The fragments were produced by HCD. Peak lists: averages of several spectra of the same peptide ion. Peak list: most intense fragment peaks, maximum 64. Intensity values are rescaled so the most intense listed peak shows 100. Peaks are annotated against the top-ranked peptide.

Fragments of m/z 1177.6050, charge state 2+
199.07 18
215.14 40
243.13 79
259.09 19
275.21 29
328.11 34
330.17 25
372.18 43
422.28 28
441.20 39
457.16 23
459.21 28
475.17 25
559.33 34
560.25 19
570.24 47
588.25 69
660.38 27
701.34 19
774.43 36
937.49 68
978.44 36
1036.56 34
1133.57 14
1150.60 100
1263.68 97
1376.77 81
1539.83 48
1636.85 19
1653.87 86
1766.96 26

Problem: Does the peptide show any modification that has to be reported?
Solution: No, there is none to report.

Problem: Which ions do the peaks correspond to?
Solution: y2 (275.21); y3 (422.28); y4 (559.33); y5 (660.38); y6 (774.43); y7 (937.49); y8 (1036.56); y9 (1150.60); y10 (1263.68); y11 (1376.77); y12 (1539.83); y13 (1653.87); y14 (1766.96); b2 (243.13); b3 (372.18); b4 (459.21); b5 (588.25); b6 (701.34); b8 (978.44); y9-NH3 (1133.57); y13-NH3 (1636.85); b4-H2O (441.20); b5-H2O (570.24); a2 (215.14); a5 (560.25); int. EE (259.09); int. SEI (330.17); int. EESE (475.17)

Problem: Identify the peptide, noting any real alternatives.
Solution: IEESEINYLLNVYNTHFKK (99%)

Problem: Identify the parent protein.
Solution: Aerobic glycerol-3-phosphate dehydrogenase (glpD, P13035), residues 284 to 302.

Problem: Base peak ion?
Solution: Identity of m/z 1150.60: y9 - the last 9 residues (NVYNTHFKK), charge 1+.

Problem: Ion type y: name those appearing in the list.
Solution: y2, y3, y4, y5, y6, y7, y8, y9, y10, y11, y12, y13 and y14.

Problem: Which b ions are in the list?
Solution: b2, b3, b4, b5, b6 and b8.